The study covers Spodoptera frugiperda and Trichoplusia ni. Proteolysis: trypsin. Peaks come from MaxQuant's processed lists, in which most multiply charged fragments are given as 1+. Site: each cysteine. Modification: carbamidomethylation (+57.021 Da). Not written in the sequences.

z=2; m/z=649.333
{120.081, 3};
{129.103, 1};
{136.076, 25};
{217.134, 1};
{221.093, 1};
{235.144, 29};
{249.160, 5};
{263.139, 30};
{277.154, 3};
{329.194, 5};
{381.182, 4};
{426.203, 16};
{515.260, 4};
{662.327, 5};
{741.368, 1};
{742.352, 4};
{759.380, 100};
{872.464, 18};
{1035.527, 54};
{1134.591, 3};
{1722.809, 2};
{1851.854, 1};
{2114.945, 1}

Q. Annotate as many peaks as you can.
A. 329.194 [y3], 515.260 [y5], 662.327 [y6], 759.380 [y7], 872.464 [y8], 1035.527 [y9], 1134.591 [y10], 263.139 [b2], 426.203 [b3], 741.368 [y7-H2O], 742.352 [y7-NH3], 235.144 [a2], 249.160 [int YL-CO], 277.154 [int YL], 120.081 [imm F], 136.076 [imm Y]

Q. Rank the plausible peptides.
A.
* YVYLPFGEGPR (confident)

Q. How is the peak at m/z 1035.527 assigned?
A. m/z 1035.527, ion y9, the last 9 residues (YLPFGEGPR), charge 1+.